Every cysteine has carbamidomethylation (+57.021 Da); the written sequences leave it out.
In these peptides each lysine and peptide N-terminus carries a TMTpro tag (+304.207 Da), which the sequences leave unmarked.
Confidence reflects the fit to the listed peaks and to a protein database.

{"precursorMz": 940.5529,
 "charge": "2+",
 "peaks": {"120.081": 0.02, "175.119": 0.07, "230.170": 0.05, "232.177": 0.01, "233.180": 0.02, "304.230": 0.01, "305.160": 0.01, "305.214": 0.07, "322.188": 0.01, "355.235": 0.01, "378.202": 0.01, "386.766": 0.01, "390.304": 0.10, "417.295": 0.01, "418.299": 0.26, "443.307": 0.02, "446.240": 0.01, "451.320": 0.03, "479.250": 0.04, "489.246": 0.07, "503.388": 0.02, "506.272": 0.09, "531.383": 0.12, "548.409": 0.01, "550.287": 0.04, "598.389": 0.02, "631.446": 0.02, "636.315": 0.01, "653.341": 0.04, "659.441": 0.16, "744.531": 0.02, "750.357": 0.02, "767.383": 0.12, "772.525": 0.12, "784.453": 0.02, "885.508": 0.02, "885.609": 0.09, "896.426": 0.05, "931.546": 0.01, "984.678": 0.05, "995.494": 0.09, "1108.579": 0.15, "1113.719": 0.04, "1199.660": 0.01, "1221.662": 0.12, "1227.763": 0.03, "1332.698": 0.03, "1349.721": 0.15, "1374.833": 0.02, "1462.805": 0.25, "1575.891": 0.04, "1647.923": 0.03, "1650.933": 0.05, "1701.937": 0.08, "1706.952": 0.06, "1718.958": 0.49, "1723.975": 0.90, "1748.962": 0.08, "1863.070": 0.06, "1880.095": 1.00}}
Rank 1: LLQIIVENFPSFR - almost certain
Elemental formula: C83[13C]7H143N19[15N]2O22; Calculated monoisotopic mass: 1879.0892 Da; Error: +1.1 ppm; Bonds covered: 11 of 12; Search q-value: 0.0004; Residues whose order the peaks leave open: P10-S11
Interpreted peaks: immonium F (120.081), y1 (175.119), y2-17 (305.160), intact tag (305.214), y2 (322.188), internal LQI (355.235), a1 (390.304), b1 (418.299), y4-17 (489.246), a2 (503.388), y4 (506.272), b2 (531.383), a3 (631.446), y5-17 (636.315), y5 (653.341), b3 (659.441), a4 (744.531), y6-17 (750.357), y6 (767.383), b4 (772.525), b5 (885.609), y7 (896.426), parent-18^2+ (931.546), b6 (984.678), y8 (995.494), y9 (1108.579), b7 (1113.719), y10 (1221.662), b8 (1227.763), y11-17 (1332.698), y11 (1349.721), b9 (1374.833), y12 (1462.805), parent (1880.095)

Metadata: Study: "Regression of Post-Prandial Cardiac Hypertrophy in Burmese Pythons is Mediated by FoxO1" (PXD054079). Sample source (organism): Python bivittatus. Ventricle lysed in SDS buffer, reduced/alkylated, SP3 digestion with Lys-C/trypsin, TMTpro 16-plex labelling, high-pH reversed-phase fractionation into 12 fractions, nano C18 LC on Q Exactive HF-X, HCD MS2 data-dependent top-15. Experimental condition: material: heart ventricle tissue; mixed: pooled feeding timepoints (TMT multiplex). Protease: trypsin. The instrument in this experiment was Q Exactive HF-X. Peaks come from MaxQuant's processed lists, in which most multiply charged fragments are given as 1+.